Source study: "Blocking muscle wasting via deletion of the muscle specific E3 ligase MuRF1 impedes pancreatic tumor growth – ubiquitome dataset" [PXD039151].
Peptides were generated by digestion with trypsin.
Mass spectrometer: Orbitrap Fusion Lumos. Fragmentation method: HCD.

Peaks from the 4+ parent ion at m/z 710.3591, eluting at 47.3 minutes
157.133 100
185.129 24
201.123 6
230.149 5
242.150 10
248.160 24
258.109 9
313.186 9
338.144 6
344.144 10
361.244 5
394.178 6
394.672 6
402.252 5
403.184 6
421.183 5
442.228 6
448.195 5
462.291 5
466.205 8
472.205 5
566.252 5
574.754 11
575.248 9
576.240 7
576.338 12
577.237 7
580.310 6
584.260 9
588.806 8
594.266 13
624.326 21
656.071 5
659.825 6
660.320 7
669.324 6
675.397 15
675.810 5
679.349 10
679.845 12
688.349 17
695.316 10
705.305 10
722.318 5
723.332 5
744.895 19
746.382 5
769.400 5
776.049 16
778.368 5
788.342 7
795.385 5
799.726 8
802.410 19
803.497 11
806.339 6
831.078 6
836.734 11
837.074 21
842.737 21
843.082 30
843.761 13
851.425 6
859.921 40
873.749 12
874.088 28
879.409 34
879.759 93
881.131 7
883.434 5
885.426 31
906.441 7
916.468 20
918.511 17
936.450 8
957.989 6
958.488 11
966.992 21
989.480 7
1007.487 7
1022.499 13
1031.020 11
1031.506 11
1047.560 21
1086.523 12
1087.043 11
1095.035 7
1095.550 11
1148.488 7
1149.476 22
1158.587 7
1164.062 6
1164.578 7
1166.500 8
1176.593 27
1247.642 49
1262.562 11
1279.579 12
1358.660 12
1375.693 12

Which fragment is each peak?
248.160 is y_2 +TK; 361.244 is y_3 +L; 462.291 is y_4 +T; 576.338 is y_5 +N; 675.397 is y_6 +V; 803.497 is y_7 +K; 402.252 is y_7++; 918.511 is y_8 +D; 1047.560 is y_9 +E; 1176.593 is y_10 +E; 588.806 is y_10++; 1247.642 is y_11 +A; 624.326 is y_11++; 1375.693 is y_12 +Q; 688.349 is y_12++; 744.895 is y_13++ +L; 802.410 is y_14++ +D; 859.921 is y_15++ +D; 916.468 is y_16++ +L; 966.992 is y_17++ +T; 1031.020 is y_18++ +Q; 1095.035 is y_19++ +Q; 776.049 is y_20+++ +H; 799.726 is y_21+++ +A; 842.737 is y_22+++ +E; 885.426 is y_23+++ +Q; 185.129 is b_2 +AL; 313.186 is b_3 +Q; 442.228 is b_4 +E; 906.441 is b_8; 1007.487 is b_9 +T; 675.810 is b_12++ +LDD; 230.149 is y_2-H2O; 1158.587 is y_10-H2O; 1358.660 is y_12-NH3; 679.349 is y_12-H2O++; 679.845 is y_12-NH3++; 851.425 is y_15-NH3++; 957.989 is y_17-H2O++; 958.488 is y_17-NH3++; 1022.499 is y_18-NH3++; 1086.523 is y_19-NH3++; 989.480 is b_9-H2O; 157.133 is a_2; 242.150 is int(LQ); 258.109 is int(QE); 338.144 is int(EAH); 344.144 is int(LDD); 466.205 is int(QEAH); 472.205 is int(DDLQ)

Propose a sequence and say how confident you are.
ALQEAHQQTLDDLQAEEDKVNTLTK - secure